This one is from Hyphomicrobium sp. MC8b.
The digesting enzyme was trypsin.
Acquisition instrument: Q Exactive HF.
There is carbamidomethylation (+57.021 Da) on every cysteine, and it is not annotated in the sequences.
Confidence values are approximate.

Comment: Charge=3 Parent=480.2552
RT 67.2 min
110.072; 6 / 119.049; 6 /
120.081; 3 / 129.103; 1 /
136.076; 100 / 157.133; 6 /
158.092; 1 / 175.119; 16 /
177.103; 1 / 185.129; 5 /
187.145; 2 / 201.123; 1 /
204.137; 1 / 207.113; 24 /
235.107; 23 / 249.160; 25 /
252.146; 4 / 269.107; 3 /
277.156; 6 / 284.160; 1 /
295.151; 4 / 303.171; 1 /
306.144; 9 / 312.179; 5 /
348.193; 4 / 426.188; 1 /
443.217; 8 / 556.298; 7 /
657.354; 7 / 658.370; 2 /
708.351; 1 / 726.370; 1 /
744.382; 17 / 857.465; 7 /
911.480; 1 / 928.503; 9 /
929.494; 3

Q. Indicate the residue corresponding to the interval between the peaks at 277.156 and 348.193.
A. The spacing of 71.037 matches alanine (A), whose residue mass is 71.037.

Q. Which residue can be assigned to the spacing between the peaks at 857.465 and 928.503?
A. The residue mass of alanine (A) is 71.037, which matches the gap of 71.038.

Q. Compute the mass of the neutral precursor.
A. Multiplying (m/z − 1.00728) by 3 gives a neutral mass of 1437.744 Da.

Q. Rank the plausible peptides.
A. YLAYALSTIMHR, 99%

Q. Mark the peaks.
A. y1 +R at 175.119 | y2 +H at 312.179 | y3 +M at 443.217 | y4 +I at 556.298 | y5 +T at 657.354 | y6 +S at 744.382 | y7 +L at 857.465 | y8 +A at 928.503 | b2 +YL at 277.156 | b3 +A at 348.193 | y1-NH3 at 158.092 | y2-NH3 at 295.151 | y3-NH3 at 426.188 | y6-H2O at 726.370 | y8-NH3 at 911.480 | a2 at 249.160 | int. LA-CO at 157.133 | int. LA at 185.129 | int. LS at 201.123 | int. AY-CO at 207.113 | int. AY at 235.107 | int. MH at 269.107 | int. AYA at 306.144 | Imm-H at 110.072 | Imm-Y at 136.076